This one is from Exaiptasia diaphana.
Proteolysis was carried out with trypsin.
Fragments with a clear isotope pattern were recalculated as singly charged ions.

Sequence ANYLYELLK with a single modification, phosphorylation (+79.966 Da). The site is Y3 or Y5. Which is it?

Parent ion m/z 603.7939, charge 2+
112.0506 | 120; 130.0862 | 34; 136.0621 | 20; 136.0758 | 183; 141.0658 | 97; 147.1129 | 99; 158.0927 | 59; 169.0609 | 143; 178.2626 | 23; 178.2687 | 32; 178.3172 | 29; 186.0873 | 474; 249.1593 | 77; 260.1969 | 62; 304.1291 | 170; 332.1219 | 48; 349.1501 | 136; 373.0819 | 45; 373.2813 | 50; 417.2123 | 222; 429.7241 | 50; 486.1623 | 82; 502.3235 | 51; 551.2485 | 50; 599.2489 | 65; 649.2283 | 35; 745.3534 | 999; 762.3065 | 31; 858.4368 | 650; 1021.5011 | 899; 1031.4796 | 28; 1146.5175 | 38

Y5 bears the modification, and the peptide is ANYLY(ph)ELLK. Looking at b3 at 349.1501, y5 at 745.3534 and y6 at 858.4368, the match is with Y5, not with Y3.

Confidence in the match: firm, 99%
Ions assigned:
m/z 147.1129: y1 +K
m/z 260.1969: y2 +L
m/z 373.2813: y3 +L
m/z 502.3235: y4 +E
m/z 745.3534: y5 +Y(ph)
m/z 858.4368: y6 +L
m/z 429.7241: y6 2+
m/z 1021.5011: y7 +Y
m/z 186.0873: b2 +AN
m/z 349.1501: b3 +Y
m/z 130.0862: y1-NH3
m/z 169.0609: b2-NH3
m/z 332.1219: b3-NH3
m/z 158.0927: a2
m/z 373.0819: internal Y(ph)E
m/z 486.1623: internal LY(ph)E
m/z 599.2489: internal LY(ph)EL
m/z 649.2283: internal YLY(ph)E
m/z 136.0758: immonium Y